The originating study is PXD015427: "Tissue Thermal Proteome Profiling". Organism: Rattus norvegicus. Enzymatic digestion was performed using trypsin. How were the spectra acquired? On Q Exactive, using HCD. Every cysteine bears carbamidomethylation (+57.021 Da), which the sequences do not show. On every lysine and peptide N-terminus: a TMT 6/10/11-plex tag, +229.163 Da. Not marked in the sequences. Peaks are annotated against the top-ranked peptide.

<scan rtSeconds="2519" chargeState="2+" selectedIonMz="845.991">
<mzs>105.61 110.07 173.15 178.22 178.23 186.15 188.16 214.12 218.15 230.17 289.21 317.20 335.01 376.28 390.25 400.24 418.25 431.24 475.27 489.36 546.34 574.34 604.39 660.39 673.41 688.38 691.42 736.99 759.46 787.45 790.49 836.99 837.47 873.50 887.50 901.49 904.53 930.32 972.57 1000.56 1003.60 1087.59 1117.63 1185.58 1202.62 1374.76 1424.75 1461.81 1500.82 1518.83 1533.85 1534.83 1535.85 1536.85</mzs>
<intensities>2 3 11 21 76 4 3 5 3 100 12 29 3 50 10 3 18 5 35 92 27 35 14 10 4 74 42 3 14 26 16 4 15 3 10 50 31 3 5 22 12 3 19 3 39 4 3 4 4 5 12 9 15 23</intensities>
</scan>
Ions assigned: 376.28 (y(1) +K); 489.36 (y(2) +L); 604.39 (y(3) +D); 691.42 (y(4) +S); 790.49 (y(5) +V); 904.53 (y(6) +N); 1003.60 (y(7) +V); 1117.63 (y(8) +N); 1374.76 (y(11) +TGV); 317.20 (b(1) +S); 418.25 (b(2) +T); 475.27 (b(3) +G); 574.34 (b(4) +V); 688.38 (b(5) +N); 787.45 (b(6) +V); 901.49 (b(7) +N); 1000.56 (b(8) +V); 1087.59 (b(9) +S); 1202.62 (b(10) +D); 673.41 (y(4)-H2O); 887.50 (y(6)-NH3); 400.24 (b(2)-H2O); 1185.58 (b(10)-NH3); 289.21 (a(1)); 390.25 (a(2)); 546.34 (a(4)); 660.39 (a(5)); 759.46 (a(6)); 873.50 (a(7)); 972.57 (a(8)); 836.99 (parent-H2O²⁺); 837.47 (parent-NH3²⁺); 214.12 (VN internal); 230.17 (cleaved tag)
Assignment: STGVNVNVSDLK (0.99)
Molecular formula: C67[13C]8H129N17[15N]2O24
Theoretical neutral mass: 1689.9667 Da
Cleavages seen: 11 of 11
Protein match: Lysophospholipase D GDPD1 (Gdpd1, Q0VGK4)
Location: 94-105
Protein's organism: Rattus norvegicus
Order taken from the database: none